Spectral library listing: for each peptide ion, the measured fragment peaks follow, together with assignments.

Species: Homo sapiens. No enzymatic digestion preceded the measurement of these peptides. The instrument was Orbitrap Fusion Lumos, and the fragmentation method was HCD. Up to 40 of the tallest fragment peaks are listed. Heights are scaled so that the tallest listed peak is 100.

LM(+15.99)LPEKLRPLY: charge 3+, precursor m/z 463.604
120.0808	8	?
129.1023	19	?
136.0758	22	imm Y
165.0546	13	?
169.1336	14	?
180.1019	46	?
182.0813	20	y(1)
183.1493	8	internal LP-CO
197.1285	22	b(2)-CH4SO
211.1441	9	internal LP
219.1340	12	?
227.1026	13	internal PE
233.1317	33	a(2)
261.1266	36	b(2)
355.1974	9	internal PEK
360.0286	11	?
361.0261	7	?
374.2107	9	b(3)
382.7186	12	?
392.2186	7	y(3)
417.7628	7	?
430.0894	10	?
431.0862	8	?
442.2712	10	parent-CH4SO(3+)
442.6054	10	parent-CH4SO(3+) M+1
454.7823	7	?
508.3004	100	y(8)(2+)
548.3202	20	y(4)
564.8424	36	y(9)(2+)
569.8361	7	?
590.3682	9	?
606.3615	15	y(10)-CH4SO(2+)
638.3603	40	y(10)(2+)
661.4034	44	y(5)
789.4986	30	y(6)
834.5198	12	?
918.5413	21	y(7)
919.5312	9	?
947.6042	7	?
1015.5936	64	y(8)
Match confidence: 0.99

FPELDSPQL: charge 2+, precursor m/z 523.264
115.0867	13	?
120.0809	15	imm F
132.1020	41	y(1)
136.0758	8	?
209.0921	18	internal PE-H2O
226.1186	26	internal PQ
227.1027	12	internal PE
230.0772	14	?
242.1496	6	y(2)-H2O
243.1340	11	y(2)-NH3
245.1284	7	b(2)
324.1189	12	?
336.1188	12	?
340.1866	42	y(3)-NH3
353.1459	8	?
357.2130	10	y(3)
370.6838	13	?
374.1707	11	b(3)
379.6896	9	?
381.1404	60	?
392.1562	11	?
393.1394	10	?
410.1671	36	?
438.1620	36	?
455.2136	20	internal PELD
478.2304	10	?
487.2531	7	b(4)
505.3743	9	?
542.2462	10	y(5)-NH3
584.2700	6	b(5)-H2O
602.2821	28	b(5)
643.3093	7	?
661.3197	18	a(6)
671.3040	45	b(6)-H2O
689.3144	100	b(6)
786.3674	6	b(7)
800.4165	10	?
803.3933	24	?
833.5256	8	?
914.4234	19	b(8)
Match confidence: 0.98